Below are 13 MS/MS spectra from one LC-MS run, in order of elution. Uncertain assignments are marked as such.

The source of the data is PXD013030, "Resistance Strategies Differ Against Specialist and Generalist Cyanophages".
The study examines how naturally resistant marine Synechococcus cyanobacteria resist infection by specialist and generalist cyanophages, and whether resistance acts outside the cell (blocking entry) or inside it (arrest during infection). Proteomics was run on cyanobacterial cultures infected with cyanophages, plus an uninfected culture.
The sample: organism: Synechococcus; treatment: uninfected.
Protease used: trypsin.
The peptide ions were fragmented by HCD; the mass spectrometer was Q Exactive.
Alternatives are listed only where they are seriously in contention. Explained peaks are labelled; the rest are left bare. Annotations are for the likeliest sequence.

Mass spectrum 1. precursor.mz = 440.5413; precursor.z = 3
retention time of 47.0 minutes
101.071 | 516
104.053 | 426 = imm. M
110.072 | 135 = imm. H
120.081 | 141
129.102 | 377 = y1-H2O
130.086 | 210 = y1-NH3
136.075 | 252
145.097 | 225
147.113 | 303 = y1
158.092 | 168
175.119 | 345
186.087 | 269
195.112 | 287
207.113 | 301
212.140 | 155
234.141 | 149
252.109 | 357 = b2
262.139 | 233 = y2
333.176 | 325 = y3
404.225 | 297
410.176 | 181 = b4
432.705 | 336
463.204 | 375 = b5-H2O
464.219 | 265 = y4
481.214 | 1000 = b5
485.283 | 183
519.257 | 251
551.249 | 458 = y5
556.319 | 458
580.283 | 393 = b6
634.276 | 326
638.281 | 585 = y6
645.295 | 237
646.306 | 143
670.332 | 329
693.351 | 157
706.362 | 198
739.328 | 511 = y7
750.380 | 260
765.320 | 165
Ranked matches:
1. NHGTAVTSSMADK selected as M+1, 99%

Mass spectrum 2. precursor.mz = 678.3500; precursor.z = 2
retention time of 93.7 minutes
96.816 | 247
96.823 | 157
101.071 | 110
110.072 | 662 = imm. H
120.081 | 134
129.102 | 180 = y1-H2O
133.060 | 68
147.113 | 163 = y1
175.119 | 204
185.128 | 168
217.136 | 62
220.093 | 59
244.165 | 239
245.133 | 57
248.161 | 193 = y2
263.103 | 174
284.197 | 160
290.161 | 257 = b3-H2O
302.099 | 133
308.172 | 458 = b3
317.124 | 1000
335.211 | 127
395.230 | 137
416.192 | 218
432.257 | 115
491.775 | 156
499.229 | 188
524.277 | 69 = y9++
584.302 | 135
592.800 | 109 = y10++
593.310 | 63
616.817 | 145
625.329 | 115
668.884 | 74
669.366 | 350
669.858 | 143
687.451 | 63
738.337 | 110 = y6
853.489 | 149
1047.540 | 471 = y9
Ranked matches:
1. GIHPLVMETETK selected as M+1, 65%
2. something else, 35%

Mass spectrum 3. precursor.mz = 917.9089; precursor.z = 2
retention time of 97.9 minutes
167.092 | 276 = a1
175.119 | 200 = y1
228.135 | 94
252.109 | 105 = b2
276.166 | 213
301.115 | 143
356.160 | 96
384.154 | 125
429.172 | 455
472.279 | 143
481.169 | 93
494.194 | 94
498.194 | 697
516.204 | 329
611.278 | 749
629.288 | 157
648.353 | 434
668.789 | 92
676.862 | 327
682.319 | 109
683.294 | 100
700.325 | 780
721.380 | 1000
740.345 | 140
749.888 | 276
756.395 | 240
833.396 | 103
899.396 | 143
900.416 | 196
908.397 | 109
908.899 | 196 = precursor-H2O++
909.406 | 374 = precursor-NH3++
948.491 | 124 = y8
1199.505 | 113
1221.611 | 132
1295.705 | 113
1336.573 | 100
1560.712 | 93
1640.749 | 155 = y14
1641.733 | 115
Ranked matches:
1. H[Carbamidomethyl]GDNYQDNTVSLC[Carbamidomethyl]VR, 25%
2. [Carbamidomethyl]-HGDNYQDNTVSLC[Carbamidomethyl]VR, 15%
3. something else, 60%

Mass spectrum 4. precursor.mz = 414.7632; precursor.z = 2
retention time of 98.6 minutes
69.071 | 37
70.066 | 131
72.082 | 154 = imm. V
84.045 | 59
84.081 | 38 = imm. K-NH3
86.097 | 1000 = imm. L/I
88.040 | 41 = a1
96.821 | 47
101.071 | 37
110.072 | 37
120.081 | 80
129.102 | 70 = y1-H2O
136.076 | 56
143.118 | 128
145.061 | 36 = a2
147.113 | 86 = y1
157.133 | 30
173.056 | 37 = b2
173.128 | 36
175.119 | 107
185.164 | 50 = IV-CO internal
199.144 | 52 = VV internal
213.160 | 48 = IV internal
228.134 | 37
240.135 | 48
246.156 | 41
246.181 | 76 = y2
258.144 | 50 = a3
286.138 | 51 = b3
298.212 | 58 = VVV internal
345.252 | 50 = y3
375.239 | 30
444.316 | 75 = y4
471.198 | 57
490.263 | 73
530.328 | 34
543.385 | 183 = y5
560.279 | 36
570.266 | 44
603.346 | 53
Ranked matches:
1. N[Deamidated]GIVVVVK, 98%
Mass error: +0.2 ppm

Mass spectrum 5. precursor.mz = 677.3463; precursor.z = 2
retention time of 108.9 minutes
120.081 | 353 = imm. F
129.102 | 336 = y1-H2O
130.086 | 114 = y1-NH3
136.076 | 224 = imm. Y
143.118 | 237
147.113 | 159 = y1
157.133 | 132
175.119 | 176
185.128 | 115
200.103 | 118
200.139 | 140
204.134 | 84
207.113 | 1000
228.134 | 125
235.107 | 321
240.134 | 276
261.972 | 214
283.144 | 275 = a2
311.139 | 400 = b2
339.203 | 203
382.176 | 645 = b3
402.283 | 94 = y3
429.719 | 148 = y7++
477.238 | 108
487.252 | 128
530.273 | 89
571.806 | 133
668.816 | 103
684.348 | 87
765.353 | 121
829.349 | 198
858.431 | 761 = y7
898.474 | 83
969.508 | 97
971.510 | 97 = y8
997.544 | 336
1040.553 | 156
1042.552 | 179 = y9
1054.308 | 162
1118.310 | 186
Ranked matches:
1. FYALPEDDVRK selected as M+1, 99%

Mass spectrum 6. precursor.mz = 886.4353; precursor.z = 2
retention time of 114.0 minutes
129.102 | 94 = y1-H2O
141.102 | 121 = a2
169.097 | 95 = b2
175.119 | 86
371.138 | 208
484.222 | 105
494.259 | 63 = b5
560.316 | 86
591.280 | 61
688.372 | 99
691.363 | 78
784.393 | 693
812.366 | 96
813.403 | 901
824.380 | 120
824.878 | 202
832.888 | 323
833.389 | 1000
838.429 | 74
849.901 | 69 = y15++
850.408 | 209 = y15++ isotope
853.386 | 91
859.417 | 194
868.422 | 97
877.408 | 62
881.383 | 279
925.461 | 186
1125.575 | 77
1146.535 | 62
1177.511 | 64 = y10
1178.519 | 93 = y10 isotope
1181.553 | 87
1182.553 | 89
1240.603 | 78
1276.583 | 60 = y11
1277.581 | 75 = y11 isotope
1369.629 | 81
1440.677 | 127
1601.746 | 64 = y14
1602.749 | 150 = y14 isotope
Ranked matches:
1. APPEVVAEC[Carbamidomethyl]QANLDEK selected as M+2, 60%
2. something else, 40%

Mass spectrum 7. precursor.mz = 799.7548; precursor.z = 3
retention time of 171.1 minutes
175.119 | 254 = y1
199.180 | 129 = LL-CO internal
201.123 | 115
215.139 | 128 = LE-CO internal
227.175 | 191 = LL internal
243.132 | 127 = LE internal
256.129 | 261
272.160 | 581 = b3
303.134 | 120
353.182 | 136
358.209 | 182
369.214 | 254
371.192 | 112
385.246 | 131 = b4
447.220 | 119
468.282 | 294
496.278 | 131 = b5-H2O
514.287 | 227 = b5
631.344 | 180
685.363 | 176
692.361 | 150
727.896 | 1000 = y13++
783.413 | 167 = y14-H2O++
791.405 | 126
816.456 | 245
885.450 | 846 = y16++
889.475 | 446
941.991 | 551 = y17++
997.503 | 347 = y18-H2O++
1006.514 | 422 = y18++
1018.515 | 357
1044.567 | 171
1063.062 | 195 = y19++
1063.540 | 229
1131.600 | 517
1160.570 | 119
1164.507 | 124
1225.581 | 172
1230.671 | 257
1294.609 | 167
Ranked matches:
1. SALLELGEEPPHTHVLNDLVGR selected as M+1, 90%

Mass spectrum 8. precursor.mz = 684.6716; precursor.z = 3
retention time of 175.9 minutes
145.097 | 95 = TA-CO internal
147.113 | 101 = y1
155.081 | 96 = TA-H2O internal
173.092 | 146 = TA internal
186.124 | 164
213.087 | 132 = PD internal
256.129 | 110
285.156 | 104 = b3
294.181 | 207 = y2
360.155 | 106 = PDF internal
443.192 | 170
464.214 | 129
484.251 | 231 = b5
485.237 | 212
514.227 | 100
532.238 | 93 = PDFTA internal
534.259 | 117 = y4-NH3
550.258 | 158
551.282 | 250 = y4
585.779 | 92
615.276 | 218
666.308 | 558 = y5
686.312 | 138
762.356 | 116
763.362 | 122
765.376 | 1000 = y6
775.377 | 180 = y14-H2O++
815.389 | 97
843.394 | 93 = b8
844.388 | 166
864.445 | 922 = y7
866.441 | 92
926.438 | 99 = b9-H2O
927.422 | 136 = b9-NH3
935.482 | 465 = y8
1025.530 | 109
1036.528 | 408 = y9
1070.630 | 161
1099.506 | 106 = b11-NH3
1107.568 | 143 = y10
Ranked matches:
1. VGQQAPDFTATAVVDQEFK selected as M+1, 70%
2. VGQQ[Deamidated]APDFTATAVVDQEFK, 15%
3. something else, 15%

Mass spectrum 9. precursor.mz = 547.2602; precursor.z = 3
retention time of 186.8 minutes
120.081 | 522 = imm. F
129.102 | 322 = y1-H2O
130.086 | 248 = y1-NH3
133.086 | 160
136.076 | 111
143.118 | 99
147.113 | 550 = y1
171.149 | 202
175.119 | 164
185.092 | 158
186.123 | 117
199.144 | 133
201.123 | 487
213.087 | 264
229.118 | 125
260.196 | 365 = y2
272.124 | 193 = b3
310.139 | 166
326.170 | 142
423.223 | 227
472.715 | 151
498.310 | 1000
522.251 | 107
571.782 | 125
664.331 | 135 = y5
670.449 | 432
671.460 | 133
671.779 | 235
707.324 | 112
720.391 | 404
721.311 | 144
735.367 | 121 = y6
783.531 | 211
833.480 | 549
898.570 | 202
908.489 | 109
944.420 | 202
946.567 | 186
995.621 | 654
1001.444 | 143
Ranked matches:
1. DGVIADFDAAEQM[Oxidation]LK selected as M+1, 85%
2. something else, 15%

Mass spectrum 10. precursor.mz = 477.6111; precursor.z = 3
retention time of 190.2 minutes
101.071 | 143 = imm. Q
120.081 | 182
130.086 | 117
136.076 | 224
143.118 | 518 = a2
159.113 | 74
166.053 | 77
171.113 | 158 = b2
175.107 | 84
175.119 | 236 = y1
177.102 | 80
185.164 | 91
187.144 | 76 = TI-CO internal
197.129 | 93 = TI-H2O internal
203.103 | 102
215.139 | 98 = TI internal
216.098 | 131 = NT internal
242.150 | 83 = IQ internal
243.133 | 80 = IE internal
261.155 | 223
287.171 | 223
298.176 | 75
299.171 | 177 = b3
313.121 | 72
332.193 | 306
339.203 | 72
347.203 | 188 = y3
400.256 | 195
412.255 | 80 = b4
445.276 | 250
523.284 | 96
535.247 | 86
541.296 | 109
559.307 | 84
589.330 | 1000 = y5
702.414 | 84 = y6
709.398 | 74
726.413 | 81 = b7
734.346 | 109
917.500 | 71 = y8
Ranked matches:
1. GIQIVNTIIETAR selected as M+3, 85%
2. GIQIVN[Deamidated]TIIETAR selected as M+2, 5%

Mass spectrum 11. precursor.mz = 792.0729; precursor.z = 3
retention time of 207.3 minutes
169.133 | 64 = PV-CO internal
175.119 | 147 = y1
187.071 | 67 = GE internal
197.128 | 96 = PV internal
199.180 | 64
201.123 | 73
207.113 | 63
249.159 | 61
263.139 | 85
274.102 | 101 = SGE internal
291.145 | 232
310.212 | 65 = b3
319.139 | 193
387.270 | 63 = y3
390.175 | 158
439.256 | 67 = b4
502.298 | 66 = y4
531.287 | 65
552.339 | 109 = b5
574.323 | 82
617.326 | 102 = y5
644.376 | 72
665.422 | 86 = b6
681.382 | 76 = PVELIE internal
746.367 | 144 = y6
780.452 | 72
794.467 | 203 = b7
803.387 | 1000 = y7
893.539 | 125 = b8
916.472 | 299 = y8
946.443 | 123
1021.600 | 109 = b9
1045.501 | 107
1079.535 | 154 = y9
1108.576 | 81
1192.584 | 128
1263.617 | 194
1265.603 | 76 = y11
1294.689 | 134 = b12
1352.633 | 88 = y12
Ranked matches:
1. IPVELIEVQSGEYLGEDDIVR selected as M+1, 80%
2. IPVELIEVQ[Deamidated]SGEYLGEDDIVR, 10%

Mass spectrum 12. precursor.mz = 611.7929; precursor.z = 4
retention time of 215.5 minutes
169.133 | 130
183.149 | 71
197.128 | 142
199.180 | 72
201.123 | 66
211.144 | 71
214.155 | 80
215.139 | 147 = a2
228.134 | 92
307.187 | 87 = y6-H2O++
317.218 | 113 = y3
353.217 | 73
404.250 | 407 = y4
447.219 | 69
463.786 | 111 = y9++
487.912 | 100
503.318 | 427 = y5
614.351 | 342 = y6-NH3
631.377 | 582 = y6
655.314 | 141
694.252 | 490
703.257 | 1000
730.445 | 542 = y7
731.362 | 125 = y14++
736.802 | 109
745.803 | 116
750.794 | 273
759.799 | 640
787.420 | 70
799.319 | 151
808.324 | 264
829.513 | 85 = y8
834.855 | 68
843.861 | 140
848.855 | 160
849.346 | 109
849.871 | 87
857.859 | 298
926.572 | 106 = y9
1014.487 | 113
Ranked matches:
1. ELLDSYDFPGDDIPVVQVSGLK plus a calcium ion in place of two protons (+37.947 Da), site not determined, 40%
2. something else, 60%

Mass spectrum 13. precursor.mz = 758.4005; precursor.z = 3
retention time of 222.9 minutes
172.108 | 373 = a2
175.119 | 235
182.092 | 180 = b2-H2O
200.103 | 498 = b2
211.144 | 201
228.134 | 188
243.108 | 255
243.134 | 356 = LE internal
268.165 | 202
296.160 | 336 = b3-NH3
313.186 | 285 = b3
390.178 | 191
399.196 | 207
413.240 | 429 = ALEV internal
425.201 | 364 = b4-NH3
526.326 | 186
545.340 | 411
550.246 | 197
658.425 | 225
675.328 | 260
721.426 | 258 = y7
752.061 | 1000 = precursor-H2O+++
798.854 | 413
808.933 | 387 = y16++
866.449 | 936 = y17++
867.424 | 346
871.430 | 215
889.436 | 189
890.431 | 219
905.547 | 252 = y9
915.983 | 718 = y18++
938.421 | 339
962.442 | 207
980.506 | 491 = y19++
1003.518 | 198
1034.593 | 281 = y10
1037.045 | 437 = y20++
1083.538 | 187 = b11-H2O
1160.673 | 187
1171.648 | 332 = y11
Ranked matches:
1. QALEVDSSSALHEALGLYAGLK selected as M+1, 90%